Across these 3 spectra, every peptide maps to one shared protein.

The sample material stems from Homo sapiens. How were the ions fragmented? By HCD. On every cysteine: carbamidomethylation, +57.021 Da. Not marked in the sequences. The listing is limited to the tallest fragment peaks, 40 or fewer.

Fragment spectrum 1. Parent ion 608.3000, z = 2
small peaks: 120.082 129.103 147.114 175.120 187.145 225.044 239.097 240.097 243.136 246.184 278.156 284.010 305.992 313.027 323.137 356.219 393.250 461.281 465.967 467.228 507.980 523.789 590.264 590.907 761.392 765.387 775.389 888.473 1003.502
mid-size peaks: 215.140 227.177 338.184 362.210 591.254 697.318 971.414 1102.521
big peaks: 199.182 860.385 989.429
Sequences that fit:
- IIEYTEEYR [fairly confident]
Ions assigned: 989.429 = y7 | 199.182 = a2 | 860.385 = y6 | 227.177 = b2 | 697.318 = y5 | 1102.521 = y8 | 338.184 = y2 | 215.140 = internal IE-CO | 971.414 = y7-H2O | 175.120 = y1 | 467.228 = y3 | 243.136 = internal IE | 356.219 = b3

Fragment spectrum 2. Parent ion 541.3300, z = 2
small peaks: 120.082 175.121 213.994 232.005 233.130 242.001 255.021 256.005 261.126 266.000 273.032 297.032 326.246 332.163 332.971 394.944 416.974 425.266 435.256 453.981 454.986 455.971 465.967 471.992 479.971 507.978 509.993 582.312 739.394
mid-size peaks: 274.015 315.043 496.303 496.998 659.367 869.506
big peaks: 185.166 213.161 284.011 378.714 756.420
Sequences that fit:
- VIIPYALHR [fairly confident]
Ions assigned: 756.420 = y6 | 213.161 = b2 | 378.714 = y6^2 | 185.166 = a2 | 869.506 = y7 | 659.367 = y5 | 496.303 = y4 | 435.256 = y7^2 | 175.121 = y1 | 233.130 = internal PY-CO | 739.394 = y6-NH3 | 326.246 = b3 | 261.126 = internal PY | 425.266 = y3 | 332.163 = internal PYA | 582.312 = internal PYALH

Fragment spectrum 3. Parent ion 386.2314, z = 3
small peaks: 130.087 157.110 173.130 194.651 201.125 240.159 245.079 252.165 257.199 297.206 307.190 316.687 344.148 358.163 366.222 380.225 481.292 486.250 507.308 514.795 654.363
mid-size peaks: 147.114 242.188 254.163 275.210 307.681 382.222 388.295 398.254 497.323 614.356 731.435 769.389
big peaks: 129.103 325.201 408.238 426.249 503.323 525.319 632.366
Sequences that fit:
- RPATVEDLKK [confident]
Ions assigned: 426.249 = b4 | 632.366 = y5 | 129.103 = y1-H2O | 408.238 = b4-H2O | 525.319 = b5 | 503.323 = y4 | 325.201 = b3 | 614.356 = y5-H2O | 388.295 = y3 | 275.210 = y2 | 497.323 = a5 | 307.681 = y5-H2O^2 | 254.163 = b2 | 398.254 = a4 | 769.389 = b7 | 242.188 = internal LK | 147.114 = y1 | 731.435 = y6 | 194.651 = y3^2 | 245.079 = internal ED | 130.087 = y1-NH3 | 201.125 = internal TV | 654.363 = b6 | 366.222 = y6^2 | 252.165 = y4^2 | 257.199 = y2-H2O | 344.148 = internal VED | 307.190 = b3-H2O | 173.130 = internal TV-CO | 358.163 = internal EDL | 380.225 = parent-H2O^3 | 316.687 = y5^2 | 507.308 = b5-H2O | 297.206 = a3

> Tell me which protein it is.
Cytochrome P450 4V2 (CYP4V2, Q6ZWL3).

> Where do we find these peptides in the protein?
IIEYTEEYR (77-85), RPATVEDLKK (368-377), VIIPYALHR (420-428).

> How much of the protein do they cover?
A total of 28 of 525 residues (5%).